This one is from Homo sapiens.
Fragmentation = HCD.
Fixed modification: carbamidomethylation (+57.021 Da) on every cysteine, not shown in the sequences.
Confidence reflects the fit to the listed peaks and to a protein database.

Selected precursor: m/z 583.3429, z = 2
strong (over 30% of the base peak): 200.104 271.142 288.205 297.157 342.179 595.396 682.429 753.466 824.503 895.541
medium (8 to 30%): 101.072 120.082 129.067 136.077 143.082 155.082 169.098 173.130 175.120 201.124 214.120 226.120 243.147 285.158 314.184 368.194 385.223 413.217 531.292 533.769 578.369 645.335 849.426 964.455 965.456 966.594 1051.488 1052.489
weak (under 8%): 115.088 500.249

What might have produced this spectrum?
* GAAAAAASPPLLR (prob. 99%)

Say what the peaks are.
* 175.120 = y1
* 288.205 = y2
* 595.396 = y5
* 682.429 = y6
* 753.466 = y7
* 824.503 = y8
* 895.541 = y9
* 129.067 = b2
* 200.104 = b3
* 271.142 = b4
* 342.179 = b5
* 413.217 = b6
* 578.369 = y5-NH3
* 101.072 = a2
* 243.147 = a4
* 314.184 = a5
* 385.223 = a6
* 115.088 = int(AA-CO)
* 143.082 = int(AA)
* 214.120 = int(AAA)
* 285.158 = int(AAAA)